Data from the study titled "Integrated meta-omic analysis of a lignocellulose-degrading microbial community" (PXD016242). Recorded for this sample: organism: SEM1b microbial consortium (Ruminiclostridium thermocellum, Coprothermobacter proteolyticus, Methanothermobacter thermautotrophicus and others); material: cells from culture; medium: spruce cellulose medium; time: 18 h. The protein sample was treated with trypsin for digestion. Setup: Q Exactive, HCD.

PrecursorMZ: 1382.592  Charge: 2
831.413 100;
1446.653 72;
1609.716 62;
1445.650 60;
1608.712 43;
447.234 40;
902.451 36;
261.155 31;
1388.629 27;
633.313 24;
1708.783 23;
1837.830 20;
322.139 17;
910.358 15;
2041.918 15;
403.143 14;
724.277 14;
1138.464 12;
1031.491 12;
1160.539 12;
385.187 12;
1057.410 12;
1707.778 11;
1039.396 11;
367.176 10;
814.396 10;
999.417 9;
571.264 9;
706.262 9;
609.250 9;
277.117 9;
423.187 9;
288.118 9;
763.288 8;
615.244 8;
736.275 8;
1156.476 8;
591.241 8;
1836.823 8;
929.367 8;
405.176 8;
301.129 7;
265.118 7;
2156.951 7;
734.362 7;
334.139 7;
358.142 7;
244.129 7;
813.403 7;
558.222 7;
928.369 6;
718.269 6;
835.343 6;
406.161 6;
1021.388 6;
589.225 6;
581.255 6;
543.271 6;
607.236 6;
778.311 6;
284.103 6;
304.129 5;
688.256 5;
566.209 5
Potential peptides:
  TGYTGEDGFEVYGPMEEAPTWWNK [99%]
Modifications: none | Formula: C126H170N28O41S | Species: Coprothermobacter proteolyticus | Residues the ladder does not order: T1-Y3, G5-E6, G8-F9, P14-M15, N23-K24
Ion assignments: 831.413 = y6, 1446.653 = y12 M+1, 1609.716 = y13 M+1, 1445.650 = y12, 1608.712 = y13, 447.234 = y3, 902.451 = y7, 261.155 = y2, 1388.629 = y11, 633.313 = y4, 322.139 = b3, 910.358 = b9-H2O, 403.143 = internal TGED, 724.277 = b7, 1138.464 = b11-H2O, 1031.491 = y8, 1160.539 = y9, 385.187 = internal PTW, 1057.410 = b10, 1707.778 = y14, 1039.396 = b10-H2O, 367.176 = internal PTW-H2O, 571.264 = internal PTWW, 706.262 = b7-H2O, 609.250 = b6, 277.117 = internal FE, 423.187 = b4, 288.118 = internal TGE, 763.288 = b8-H2O, 1156.476 = b11, 591.241 = b6-H2O, 1836.823 = y15, 405.176 = b4-H2O, 301.129 = internal WN, 265.118 = internal YT, 734.362 = y5, 334.139 = internal GFE, 358.142 = internal PME, 244.129 = y2-NH3, 813.403 = y6-H2O, 558.222 = internal PMEEA, 928.369 = b9, 581.255 = a6, 304.129 = b3-H2O